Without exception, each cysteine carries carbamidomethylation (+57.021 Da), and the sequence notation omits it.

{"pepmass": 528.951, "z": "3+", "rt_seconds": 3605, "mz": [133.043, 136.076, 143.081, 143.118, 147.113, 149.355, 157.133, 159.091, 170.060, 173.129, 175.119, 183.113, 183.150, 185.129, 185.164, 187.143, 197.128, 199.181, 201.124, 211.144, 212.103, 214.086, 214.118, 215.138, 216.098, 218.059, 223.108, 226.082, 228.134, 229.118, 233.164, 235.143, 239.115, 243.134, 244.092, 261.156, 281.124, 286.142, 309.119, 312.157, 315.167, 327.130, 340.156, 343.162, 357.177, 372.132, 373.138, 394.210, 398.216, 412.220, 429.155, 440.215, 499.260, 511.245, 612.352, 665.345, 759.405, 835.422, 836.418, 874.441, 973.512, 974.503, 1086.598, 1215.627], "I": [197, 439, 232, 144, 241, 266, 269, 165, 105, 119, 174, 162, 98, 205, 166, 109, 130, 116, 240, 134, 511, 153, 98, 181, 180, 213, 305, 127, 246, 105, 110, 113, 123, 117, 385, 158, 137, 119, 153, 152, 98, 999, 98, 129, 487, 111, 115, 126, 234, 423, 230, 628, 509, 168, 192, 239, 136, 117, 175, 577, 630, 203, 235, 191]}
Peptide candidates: {"AALNEIVDFITHNK": 0.99}
PTMs: none | Theoretical neutral mass: 1583.8308 Da | Bond coverage: 11 of 13 | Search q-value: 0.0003 | Order not shown by the fragments: I6-V7
Annotation:
b9: 973.512
y7: 874.441
b5: 499.260
int LNE: 357.177
y1: 147.113
y11^2: 665.345
b10: 1086.598
y3: 398.216
b2: 143.081
y5: 612.352
y10: 1215.627
y2: 261.156
y6: 759.405

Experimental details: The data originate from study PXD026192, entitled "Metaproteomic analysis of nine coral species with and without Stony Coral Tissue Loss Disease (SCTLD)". Sample conditions: organism: Dichocoenia stokesii; material: coral nubbin (tissue with skeleton). Peptides were produced with trypsin as the protease. The spectra were recorded on Orbitrap Fusion Lumos.